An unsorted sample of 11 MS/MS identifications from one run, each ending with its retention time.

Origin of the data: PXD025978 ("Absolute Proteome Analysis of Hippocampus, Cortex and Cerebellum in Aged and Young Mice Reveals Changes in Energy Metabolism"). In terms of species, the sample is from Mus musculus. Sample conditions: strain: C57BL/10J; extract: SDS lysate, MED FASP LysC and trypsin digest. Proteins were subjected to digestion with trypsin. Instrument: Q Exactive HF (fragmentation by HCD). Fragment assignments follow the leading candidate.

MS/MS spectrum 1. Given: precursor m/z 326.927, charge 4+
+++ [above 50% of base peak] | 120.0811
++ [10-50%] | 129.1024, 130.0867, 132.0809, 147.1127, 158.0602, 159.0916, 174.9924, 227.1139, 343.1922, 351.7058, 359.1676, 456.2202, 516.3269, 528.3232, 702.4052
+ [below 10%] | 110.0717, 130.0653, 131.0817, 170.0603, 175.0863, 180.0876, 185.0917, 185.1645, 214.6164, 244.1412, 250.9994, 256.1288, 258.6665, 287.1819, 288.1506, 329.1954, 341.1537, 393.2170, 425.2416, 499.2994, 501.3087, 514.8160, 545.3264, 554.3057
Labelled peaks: 147.1127 (y1 +K), 516.3269 (y4 +NRV), 258.6665 (y4++), 702.4052 (y5 +W), 351.7058 (y5++), 425.2416 (y6++ +F), 244.1412 (b2 +SR), 359.1676 (b3 +D), 180.0876 (b3++), 456.2202 (b4 +P), 129.1024 (y1-H2O), 130.0867 (y1-NH3), 499.2994 (y4-NH3), 343.1922 (y5-NH3++), 227.1139 (b2-NH3), 341.1537 (b3-H2O), 120.0811 (imm(F)), 159.0916 (imm(W))
Best match: SRDPFWNRVK
Assignment confidence: confident, 99%
Not ruled out: none found
RT (min): 38.2

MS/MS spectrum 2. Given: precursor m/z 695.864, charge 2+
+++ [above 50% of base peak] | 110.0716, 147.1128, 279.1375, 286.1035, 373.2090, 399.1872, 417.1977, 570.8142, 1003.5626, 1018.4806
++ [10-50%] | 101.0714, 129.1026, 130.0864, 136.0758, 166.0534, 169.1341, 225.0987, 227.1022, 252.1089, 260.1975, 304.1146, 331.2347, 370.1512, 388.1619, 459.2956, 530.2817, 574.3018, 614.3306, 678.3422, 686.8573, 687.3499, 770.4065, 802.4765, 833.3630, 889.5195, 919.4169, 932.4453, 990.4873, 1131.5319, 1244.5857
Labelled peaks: 147.1128 (y1 +K), 260.1975 (y2 +I), 331.2347 (y3 +A), 459.2956 (y4 +Q), 889.5195 (y8), 1003.5626 (y9 +N), 570.8142 (y10++ +H), 614.3306 (y11++ +S), 388.1619 (b3 +YSH), 833.3630 (b7), 1131.5319 (b10 +VQA), 129.1026 (y1-H2O), 130.0864 (y1-NH3), 370.1512 (b3-H2O), 686.8573 (parent-H2O++), 687.3499 (parent-NH3++), 225.0987 (int. SH), 252.1089 (int. HN), 101.0714 (imm(Q)), 110.0716 (imm(H)), 136.0758 (imm(Y))
Best match: YSHNSLMVQAIK
Assignment confidence: confident, 99%
Not ruled out: none found
RT (min): 49.0

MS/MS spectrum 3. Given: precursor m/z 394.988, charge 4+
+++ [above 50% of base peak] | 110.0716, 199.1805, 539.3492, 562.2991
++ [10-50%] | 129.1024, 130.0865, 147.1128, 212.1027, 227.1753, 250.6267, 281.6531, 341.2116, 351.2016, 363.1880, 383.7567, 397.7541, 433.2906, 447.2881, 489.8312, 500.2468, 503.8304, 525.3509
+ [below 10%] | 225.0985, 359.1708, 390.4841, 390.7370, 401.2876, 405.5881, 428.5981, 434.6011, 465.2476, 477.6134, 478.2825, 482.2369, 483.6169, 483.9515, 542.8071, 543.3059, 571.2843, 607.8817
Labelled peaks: 147.1128 (y1 +K), 363.1880 (y3 +SE), 500.2468 (y4 +H), 250.6267 (y4++), 571.2843 (y5 +A), 341.2116 (b6++), 397.7541 (b7++ +I), 447.2881 (b8++ +V), 503.8304 (b9++ +L), 539.3492 (b10++ +A), 607.8817 (b11++ +H), 405.5881 (b11+++), 434.6011 (b12+++ +S), 477.6134 (b13+++ +E), 129.1024 (y1-H2O), 130.0865 (y1-NH3), 482.2369 (y4-H2O), 390.4841 (parent-H2O++++), 199.1805 (int. LI-CO), 225.0985 (int. HS), 227.1753 (int. LI), 110.0716 (imm(H)), 390.7370 (parent-H2O++++ iso1)
Best match: (ac)-AARRALIVLAHSEK
Assignment confidence: confident, 99%
Not ruled out: none found
RT (min): 58.2

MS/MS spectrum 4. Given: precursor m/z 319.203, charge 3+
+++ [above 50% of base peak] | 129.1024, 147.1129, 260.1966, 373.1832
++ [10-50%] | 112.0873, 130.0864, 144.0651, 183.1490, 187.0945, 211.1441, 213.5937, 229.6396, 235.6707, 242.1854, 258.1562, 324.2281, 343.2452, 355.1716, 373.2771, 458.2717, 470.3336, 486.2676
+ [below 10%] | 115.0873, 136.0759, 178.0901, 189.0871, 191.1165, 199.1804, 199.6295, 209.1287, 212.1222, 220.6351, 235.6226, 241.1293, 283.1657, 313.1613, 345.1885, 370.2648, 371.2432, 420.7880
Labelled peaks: 147.1129 (y1 +K), 260.1966 (y2 +L), 373.2771 (y3 +L), 470.3336 (y4 +P), 235.6707 (y4++), 370.2648 (y6++ +RI), 420.7880 (y7++ +T), 373.1832 (b3 +DTR), 187.0945 (b3++), 486.2676 (b4 +I), 129.1024 (y1-H2O), 130.0864 (y1-NH3), 242.1854 (y2-H2O), 355.1716 (b3-H2O), 178.0901 (b3-H2O++), 189.0871 (a2), 345.1885 (a3), 458.2717 (a4), 183.1490 (int. IP-CO), 211.1441 (int. IP), 258.1562 (int. TR), 324.2281 (int. IPL), 371.2432 (int. TRI), 112.0873 (imm(R-NH3))
Best match: DTRIPLLK
Assignment confidence: confident, 99%
Not ruled out: none found
RT (min): 60.9

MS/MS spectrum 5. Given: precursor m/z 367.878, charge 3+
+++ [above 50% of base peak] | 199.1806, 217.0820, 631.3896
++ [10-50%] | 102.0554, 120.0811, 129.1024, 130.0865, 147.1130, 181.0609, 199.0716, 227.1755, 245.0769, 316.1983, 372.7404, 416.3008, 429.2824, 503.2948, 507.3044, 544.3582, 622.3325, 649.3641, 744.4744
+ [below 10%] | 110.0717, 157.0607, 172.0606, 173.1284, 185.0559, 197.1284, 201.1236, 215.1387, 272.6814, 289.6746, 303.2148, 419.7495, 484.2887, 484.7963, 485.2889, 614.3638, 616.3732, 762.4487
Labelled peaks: 147.1130 (y1 +K), 303.2148 (y2 +R), 416.3008 (y3 +I), 544.3582 (y4 +Q), 272.6814 (y4++), 631.3896 (y5 +S), 316.1983 (y5++), 744.4744 (y6 +L), 372.7404 (y6++), 429.2824 (y7++ +L), 245.0769 (b2 +DE), 129.1024 (y1-H2O), 130.0865 (y1-NH3), 614.3638 (y5-NH3), 484.7963 (y8-H2O++), 485.2889 (y8-NH3++), 217.0820 (a2), 173.1284 (int. LS-CO), 199.1806 (int. LL-CO), 201.1236 (int. LS), 227.1755 (int. LL), 102.0554 (imm(E))
Best match: DELLSQIRK
Assignment confidence: probable, 90%
Not ruled out: none found
RT (min): 49.6

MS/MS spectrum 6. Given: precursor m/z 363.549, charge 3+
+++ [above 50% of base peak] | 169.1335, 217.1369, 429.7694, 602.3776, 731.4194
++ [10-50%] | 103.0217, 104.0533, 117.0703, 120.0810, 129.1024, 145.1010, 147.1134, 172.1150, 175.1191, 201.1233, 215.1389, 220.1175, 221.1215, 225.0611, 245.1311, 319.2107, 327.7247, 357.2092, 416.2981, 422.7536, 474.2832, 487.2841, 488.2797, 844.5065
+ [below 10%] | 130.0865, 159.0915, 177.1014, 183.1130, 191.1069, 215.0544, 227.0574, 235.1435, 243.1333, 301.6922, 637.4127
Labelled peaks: 147.1134 (y1 +K), 416.2981 (y3 +IR), 602.3776 (y4 +W), 301.6922 (y4++), 731.4194 (y5 +E), 844.5065 (y6 +L), 422.7536 (y6++), 488.2797 (y7++ +M), 245.1311 (b2 +LM), 129.1024 (y1-H2O), 130.0865 (y1-NH3), 357.2092 (y5-H2O++), 217.1369 (a2), 215.1389 (int. LE-CO), 243.1333 (int. LE), 104.0533 (imm(M)), 159.0915 (imm(W))
Best match: LMLEWIRK
Assignment confidence: confident, 99%
Not ruled out: none found
RT (min): 72.6

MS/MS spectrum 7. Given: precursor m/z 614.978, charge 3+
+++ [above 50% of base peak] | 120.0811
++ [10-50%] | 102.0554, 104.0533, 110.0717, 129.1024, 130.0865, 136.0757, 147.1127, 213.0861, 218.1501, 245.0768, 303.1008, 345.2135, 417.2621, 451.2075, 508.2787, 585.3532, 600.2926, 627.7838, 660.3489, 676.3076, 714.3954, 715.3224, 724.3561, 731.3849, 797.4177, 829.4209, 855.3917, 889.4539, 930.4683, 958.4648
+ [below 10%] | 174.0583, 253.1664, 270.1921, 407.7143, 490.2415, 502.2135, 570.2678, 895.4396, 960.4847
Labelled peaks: 147.1127 (y1 +K), 345.2135 (y3 +PT), 508.2787 (y4 +Y), 724.3561 (y6 +TD), 855.3917 (y7 +M), 490.2415 (b4), 660.3489 (b6 +LG), 731.3849 (b7 +A), 889.4539 (b9 +TG), 129.1024 (y1-H2O), 130.0865 (y1-NH3), 407.7143 (b8-H2O++), 104.0533 (imm(M)), 120.0811 (imm(F)), 136.0757 (imm(Y))
Best match: RAFDLGATGVMTDYPTK
Assignment confidence: probable, 90%
Not ruled out: none found
RT (min): 73.5

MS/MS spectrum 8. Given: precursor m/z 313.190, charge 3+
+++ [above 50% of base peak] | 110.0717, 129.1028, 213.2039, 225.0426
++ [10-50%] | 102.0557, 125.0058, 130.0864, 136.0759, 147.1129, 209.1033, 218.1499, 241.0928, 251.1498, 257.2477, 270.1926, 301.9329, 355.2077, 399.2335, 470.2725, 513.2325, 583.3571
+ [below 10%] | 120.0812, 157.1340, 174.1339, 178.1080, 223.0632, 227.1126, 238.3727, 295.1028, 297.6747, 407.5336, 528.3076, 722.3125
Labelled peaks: 147.1129 (y1 +K), 218.1499 (y2 +A), 355.2077 (y3 +H), 178.1080 (y3++), 270.1926 (b2 +RI), 399.2335 (b3 +E), 470.2725 (b4 +A), 583.3571 (b5 +L), 129.1028 (y1-H2O), 130.0864 (y1-NH3), 209.1033 (int. HA), 251.1498 (int. LH), 102.0557 (imm(E)), 110.0717 (imm(H))
Best match: RIEALHAK
Assignment confidence: confident, 99%
Not ruled out: none found
RT (min): 14.5

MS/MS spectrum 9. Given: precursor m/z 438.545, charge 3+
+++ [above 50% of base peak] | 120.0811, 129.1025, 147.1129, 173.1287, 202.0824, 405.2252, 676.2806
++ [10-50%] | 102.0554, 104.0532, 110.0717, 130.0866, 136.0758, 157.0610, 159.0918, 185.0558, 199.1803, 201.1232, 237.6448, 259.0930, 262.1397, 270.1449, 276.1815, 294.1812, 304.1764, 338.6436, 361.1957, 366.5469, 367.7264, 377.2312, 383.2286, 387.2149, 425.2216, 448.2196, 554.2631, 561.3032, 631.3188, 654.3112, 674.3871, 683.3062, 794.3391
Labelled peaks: 147.1129 (y1 +K), 294.1812 (y2 +F), 425.2216 (y3 +M), 554.2631 (y4 +E), 683.3062 (y5 +E), 304.1764 (b2 +RF), 405.2252 (b3 +T), 631.3188 (b5 +PE), 129.1025 (y1-H2O), 130.0866 (y1-NH3), 794.3391 (y6-H2O), 387.2149 (b3-H2O), 276.1815 (a2), 377.2312 (a3), 102.0554 (imm(E)), 104.0532 (imm(M)), 120.0811 (imm(F))
Best match: RFTPEEEMFK
Assignment confidence: confident, 99%
Not ruled out: none found
RT (min): 53.8

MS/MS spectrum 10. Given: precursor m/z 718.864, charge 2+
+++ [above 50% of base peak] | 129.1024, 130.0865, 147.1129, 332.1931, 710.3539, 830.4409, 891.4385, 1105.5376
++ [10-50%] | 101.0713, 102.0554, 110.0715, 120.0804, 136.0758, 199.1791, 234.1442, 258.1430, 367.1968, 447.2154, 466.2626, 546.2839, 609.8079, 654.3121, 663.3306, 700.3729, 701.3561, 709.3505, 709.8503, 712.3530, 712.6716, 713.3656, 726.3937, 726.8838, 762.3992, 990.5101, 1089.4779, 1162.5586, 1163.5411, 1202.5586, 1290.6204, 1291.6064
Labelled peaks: 147.1129 (y1 +K), 332.1931 (y3 +GQ), 546.2839 (y5 +VD), 663.3306 (b5), 762.3992 (b6 +V), 891.4385 (b7 +E), 990.5101 (b8 +V), 1105.5376 (b9 +D), 1162.5586 (b10 +G), 1290.6204 (b11 +Q), 129.1024 (y1-H2O), 130.0865 (y1-NH3), 258.1430 (y2-NH3), 710.3539 (parent-NH3++), 101.0713 (imm(Q)), 102.0554 (imm(E)), 120.0804 (imm(F))
Best match: RFVMEVEVDGQK
Assignment confidence: confident, 99%
Not ruled out: none found
RT (min): 57.3

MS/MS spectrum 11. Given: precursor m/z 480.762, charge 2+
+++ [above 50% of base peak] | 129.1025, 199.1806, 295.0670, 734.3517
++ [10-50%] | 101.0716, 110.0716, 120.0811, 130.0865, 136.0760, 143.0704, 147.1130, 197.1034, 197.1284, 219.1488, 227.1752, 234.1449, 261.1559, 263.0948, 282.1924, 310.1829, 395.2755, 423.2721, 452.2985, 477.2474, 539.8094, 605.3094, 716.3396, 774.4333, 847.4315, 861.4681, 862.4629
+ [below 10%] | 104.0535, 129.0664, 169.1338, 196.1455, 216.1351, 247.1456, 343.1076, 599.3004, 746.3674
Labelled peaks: 147.1130 (y1 +K), 261.1559 (y2 +N), 477.2474 (y4 +CL), 605.3094 (y5 +Q), 734.3517 (y6 +E), 847.4315 (y7 +I), 227.1752 (b2 +II), 129.1025 (y1-H2O), 130.0865 (y1-NH3), 716.3396 (y6-H2O), 199.1806 (a2), 101.0716 (imm(Q))
Best match: IIEQCLNK
Assignment confidence: confident, 99%
Not ruled out: none found
RT (min): 40.6